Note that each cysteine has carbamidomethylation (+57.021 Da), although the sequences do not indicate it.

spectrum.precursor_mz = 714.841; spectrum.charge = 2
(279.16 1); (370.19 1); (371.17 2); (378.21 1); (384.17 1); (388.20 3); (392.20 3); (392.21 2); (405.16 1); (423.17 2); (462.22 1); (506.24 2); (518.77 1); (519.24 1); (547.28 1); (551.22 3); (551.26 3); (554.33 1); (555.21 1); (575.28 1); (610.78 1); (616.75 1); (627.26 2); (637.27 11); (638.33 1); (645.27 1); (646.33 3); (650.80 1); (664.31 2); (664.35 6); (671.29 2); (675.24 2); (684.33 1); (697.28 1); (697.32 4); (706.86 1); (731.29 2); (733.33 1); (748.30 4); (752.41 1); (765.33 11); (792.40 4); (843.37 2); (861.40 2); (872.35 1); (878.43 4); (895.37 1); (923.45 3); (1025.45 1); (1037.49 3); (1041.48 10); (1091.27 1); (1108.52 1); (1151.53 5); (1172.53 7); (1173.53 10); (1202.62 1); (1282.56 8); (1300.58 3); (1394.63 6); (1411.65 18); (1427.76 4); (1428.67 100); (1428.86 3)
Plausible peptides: {"KQMYLQMNNMK": 0.99}
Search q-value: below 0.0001
Observed mass: 1427.667 Da
Order taken from the database: none
Assignments:
- b3-H2O, 370.19
- b3-NH3, 371.17
- b3, 388.20
- y3, 392.20
- QMY internal, 423.17
- y4, 506.24
- b8^2, 519.24
- b4, 551.26
- y5, 637.27
- b5-H2O, 646.33
- y10^2, 650.80
- b5, 664.35
- y6-NH3, 748.30
- y6, 765.33
- b6, 792.40
- y7-NH3, 861.40
- y7, 878.43
- b7, 923.45
- b8, 1037.49
- y8, 1041.48
- b9, 1151.53
- y9, 1172.53
- y9+i, 1173.53
- b10, 1282.56
- y10, 1300.58
- parent, 1428.67

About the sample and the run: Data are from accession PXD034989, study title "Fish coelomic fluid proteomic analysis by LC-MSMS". The digest was prepared with trypsin. Instrument: timsTOF Pro.